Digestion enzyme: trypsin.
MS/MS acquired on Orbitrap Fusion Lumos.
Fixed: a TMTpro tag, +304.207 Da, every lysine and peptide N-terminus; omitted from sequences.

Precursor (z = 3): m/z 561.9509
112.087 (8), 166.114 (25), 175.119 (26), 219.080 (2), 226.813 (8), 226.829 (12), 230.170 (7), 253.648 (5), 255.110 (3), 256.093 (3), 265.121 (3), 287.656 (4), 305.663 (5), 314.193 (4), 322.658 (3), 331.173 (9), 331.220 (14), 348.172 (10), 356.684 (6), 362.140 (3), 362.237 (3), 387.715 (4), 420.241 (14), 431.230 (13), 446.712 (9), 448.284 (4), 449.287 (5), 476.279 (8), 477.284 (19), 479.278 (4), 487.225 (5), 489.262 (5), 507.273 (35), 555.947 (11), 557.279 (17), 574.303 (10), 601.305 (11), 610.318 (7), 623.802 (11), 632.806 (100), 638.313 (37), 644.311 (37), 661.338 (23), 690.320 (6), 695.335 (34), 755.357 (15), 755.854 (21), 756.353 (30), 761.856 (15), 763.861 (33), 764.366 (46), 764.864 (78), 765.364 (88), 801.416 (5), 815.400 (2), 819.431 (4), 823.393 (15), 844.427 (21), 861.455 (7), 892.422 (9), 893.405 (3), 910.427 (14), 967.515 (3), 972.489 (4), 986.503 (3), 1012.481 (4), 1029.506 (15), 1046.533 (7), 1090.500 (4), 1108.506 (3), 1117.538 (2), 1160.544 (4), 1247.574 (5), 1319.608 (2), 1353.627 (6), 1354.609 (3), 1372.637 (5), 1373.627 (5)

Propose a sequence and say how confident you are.
DSMGQSLSGGERR
How sure: very strong, 99%

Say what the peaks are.
y12++ (632.806), y6-NH3 (644.311), b3 (638.313), b2 (507.273), b4 (695.335), y1 (175.119), y2++ (166.114), y6 (661.338), y8-NH3 (844.427), y5-NH3 (557.279), y10-NH3 (1029.506), b5 (823.393), y2 (331.220), b6 (910.427), b1 (420.241), y8++ (431.230), precursor-H2O+++ (555.947), y12-H2O++ (623.802), y5 (574.303), b6-H2O (892.422), y6++ (331.173), imm R-NH3 (112.087), y8 (861.455), y10 (1046.533), a3 (610.318), b11 (1353.627), y12-NH3 (1247.574), b2-H2O (489.262), y7++ (387.715), y11-NH3 (1160.544), y5++ (287.656), y9-NH3 (972.489), a2 (479.278), y2-NH3 (314.193), b6-NH3 (893.405), y6-NH3++ (322.658), int SM (219.080)

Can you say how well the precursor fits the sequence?
Using the theoretical m/z of 561.9516, one obtains an error of -1.3 ppm.